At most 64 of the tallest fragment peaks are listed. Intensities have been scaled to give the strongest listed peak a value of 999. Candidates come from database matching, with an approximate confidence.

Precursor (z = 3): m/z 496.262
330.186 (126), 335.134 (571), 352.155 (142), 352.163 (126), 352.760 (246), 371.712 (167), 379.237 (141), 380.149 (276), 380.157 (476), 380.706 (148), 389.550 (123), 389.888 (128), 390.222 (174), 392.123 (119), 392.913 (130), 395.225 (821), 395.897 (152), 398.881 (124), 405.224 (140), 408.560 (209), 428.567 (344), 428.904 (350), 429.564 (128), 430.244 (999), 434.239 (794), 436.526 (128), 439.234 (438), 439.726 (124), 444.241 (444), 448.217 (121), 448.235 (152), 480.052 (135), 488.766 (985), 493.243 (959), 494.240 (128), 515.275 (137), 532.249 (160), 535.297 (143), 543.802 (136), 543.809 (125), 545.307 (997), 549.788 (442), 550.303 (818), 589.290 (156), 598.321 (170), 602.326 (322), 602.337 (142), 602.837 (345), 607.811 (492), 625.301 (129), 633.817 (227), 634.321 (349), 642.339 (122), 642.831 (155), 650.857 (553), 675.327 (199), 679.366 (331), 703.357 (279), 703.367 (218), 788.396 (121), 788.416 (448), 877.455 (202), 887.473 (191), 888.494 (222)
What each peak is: y10 2+ 545.307, y9 2+ 488.766, b5-H2O 493.243, b8 2+ 434.239, y12 2+ 650.857, b4-H2O 380.157, b10 2+ 549.788, y8 2+ 439.234, b12-H2O 2+ iso1 634.321, y13 2+ 679.366, y11 2+ 602.326, b12-H2O 2+ 633.817, y8 877.455, y12-NH3 2+ 642.339
Best match: EGPNLVTRCKDALA
Probability correct: 0.99
Other possibilities: none
Mods: none | Formula: C62H107N19O21S | Theoretical neutral mass: 1485.7610 Da | Share of listed intensity explained: 38% | Bond coverage: 8 of 13 | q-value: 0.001 | Protein match: Albumin (Alb, P07724) | Residues: 595-608 | Residues the ladder does not order: T7-R8, C9-K10, D11-A14

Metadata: Organism of origin: Mus musculus. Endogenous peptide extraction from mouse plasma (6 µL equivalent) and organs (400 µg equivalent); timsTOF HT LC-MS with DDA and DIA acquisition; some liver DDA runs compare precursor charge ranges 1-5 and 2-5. Sample conditions: material: plasma; extract: endogenous peptide extract. Was there a digestion step? No, the peptides were measured without protease treatment. Instrument for these spectra: timsTOF HT.